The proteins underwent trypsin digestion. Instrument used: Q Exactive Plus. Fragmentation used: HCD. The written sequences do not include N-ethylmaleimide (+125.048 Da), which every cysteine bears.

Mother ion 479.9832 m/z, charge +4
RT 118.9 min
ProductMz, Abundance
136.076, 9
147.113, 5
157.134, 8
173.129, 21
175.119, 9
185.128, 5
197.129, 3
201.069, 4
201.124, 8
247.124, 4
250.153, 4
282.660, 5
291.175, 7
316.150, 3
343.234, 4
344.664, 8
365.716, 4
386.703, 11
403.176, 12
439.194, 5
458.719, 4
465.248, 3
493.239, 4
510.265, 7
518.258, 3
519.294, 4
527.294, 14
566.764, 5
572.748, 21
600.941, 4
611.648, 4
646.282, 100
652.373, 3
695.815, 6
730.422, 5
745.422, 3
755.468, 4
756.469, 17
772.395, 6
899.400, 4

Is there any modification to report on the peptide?
No.

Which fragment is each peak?
646.282 [y8++], 572.748 [y7++], 527.294 [b5], 403.176 [y2], 175.119 [y1], 344.664 [y4++], 510.265 [b5-NH3], 695.815 [y9++], 458.719 [y6++], 899.400 [y6-NH3]

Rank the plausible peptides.
1) VKGNQVFCLDRECR (secure)